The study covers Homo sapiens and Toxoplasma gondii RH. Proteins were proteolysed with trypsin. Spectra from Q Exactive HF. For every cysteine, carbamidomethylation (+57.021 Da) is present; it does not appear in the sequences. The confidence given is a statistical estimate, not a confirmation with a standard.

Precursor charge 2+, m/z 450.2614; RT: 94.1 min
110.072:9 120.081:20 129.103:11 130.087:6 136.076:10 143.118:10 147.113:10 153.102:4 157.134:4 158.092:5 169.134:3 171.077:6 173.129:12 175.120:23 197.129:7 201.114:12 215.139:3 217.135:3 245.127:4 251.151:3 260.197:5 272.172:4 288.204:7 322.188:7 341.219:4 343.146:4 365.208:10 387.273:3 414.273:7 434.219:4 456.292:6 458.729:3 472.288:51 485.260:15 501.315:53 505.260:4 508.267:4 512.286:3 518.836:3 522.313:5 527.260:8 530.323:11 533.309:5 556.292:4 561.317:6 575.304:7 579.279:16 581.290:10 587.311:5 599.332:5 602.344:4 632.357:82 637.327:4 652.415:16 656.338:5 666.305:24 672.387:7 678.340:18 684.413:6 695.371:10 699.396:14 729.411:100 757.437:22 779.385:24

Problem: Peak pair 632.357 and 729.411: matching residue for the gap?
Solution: Spacing 97.054 -> proline (P), residue mass 97.053.

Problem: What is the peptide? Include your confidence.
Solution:
  GLPMNLVR (very high, 99%)

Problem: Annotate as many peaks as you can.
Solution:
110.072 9 ?
120.081 20 ?
129.103 11 ?
130.087 6 ?
136.076 10 ?
143.118 10 a2
147.113 10 ?
153.102 4 b2-H2O
157.134 4 ?
158.092 5 y1-NH3
169.134 3 ?
171.077 6 ?
173.129 12 ?
175.120 23 y1
197.129 7 ?
201.114 12 ?
215.139 3 ?
217.135 3 ?
245.127 4 ?
251.151 3 ?
260.197 5 ?
272.172 4 ?
288.204 7 ?
322.188 7 ?
341.219 4 ?
343.146 4 int PMN
365.208 10 y6^2+
387.273 3 y3
414.273 7 ?
434.219 4 ?
456.292 6 ?
458.729 3 ?
472.288 51 ?
485.260 15 ?
501.315 53 y4
505.260 4 ?
508.267 4 ?
512.286 3 ?
518.836 3 ?
522.313 5 ?
527.260 8 ?
530.323 11 ?
533.309 5 ?
556.292 4 ?
561.317 6 ?
575.304 7 ?
579.279 16 ?
581.290 10 ?
587.311 5 ?
599.332 5 ?
602.344 4 ?
632.357 82 y5
637.327 4 ?
652.415 16 ?
656.338 5 ?
666.305 24 ?
672.387 7 ?
678.340 18 ?
684.413 6 ?
695.371 10 ?
699.396 14 ?
729.411 100 y6
757.437 22 ?
779.385 24 ?

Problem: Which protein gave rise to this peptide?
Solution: non-specific serine/threonine protein kinase (BN1205_056710, V4YQ01, Toxoplasma gondii), residues 462 to 469.

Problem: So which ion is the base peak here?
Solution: m/z 729.411 corresponds to y6, i.e. the last 6 residues (PMNLVR), charge 1+.

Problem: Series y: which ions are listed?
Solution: y1, y3, y4, y5 and y6.